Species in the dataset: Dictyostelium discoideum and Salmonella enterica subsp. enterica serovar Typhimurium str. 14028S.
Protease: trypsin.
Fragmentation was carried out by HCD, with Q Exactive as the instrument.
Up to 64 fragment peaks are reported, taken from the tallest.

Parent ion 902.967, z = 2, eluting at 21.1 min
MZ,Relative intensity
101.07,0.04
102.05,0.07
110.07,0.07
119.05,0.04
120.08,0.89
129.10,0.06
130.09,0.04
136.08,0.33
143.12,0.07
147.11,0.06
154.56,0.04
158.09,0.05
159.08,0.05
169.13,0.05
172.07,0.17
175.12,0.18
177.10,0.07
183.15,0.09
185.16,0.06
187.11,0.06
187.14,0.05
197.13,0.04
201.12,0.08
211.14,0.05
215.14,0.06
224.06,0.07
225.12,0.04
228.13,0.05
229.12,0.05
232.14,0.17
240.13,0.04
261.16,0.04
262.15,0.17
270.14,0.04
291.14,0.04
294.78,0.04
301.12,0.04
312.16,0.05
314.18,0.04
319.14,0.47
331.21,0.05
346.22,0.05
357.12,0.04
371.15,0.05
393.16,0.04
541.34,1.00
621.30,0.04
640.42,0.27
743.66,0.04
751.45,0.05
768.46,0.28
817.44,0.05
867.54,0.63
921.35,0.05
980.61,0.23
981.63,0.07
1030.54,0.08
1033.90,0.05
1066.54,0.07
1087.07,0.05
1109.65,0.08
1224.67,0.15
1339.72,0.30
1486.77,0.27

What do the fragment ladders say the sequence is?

The neutral mass calculated from the precursor m/z 902.967 and charge 2+ is 1803.919 Da.

From the C-terminus, the y series, with water plus one proton (19.018) as its origin:
y1 175.12: +156.10 = R
y2 232.14: +57.02 = G
y3 331.21: +99.07 = V
y5 541.34: +210.13 = possibly L/I + P (order not shown)
y6 640.42: +99.08 = V
y7 768.46: +128.04 = Q
y8 867.54: +99.08 = V
y9 980.61: +113.07 = L/I
y10 1109.65: +129.04 = E
y12 1339.72: +230.07 = possibly D + D
y13 1486.77: +147.05 = F
Last y -> MH+ (whole peptide): 318.16 = a gap, not read here

With a proton (1.007) as the starting point, the b ladder from the N-terminus reads:
b2 172.07: +171.06 = possibly G + N (order not shown)
b3 319.14: +147.07 = F

These singly charged ions give only part of the sequence: {171.06}FF{230.07}ELVQV{210.13}VGR. L stands for leucine or isoleucine, which have the same mass.

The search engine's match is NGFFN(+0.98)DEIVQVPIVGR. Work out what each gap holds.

171.06: NG, 171.064 by calculation
230.07: N(+0.98)D, 230.054 by calculation
210.13: PI, 210.137 by calculation
Peptide mass: 1803.916 Da (calculated).

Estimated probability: 0.98
Peak identities: 101.07 imm. Q | 102.05 imm. E | 120.08 imm. F | 158.09 y1-NH3 | 169.13 int VP-CO | 172.07 b2 | 175.12 y1 | 183.15 int PI-CO | 197.13 int VP | 211.14 int PI | 228.13 int VQ | 232.14 y2 | 291.14 a3 | 301.12 b3-H2O | 314.18 y3-NH3 | 319.14 b3 | 331.21 y3 | 541.34 y5 | 640.42 y6 | 751.45 y7-NH3 | 768.46 y7 | 817.44 y14++ | 867.54 y8 | 921.35 b8-NH3 | 980.61 y9 | 1109.65 y10 | 1339.72 y12 | 1486.77 y13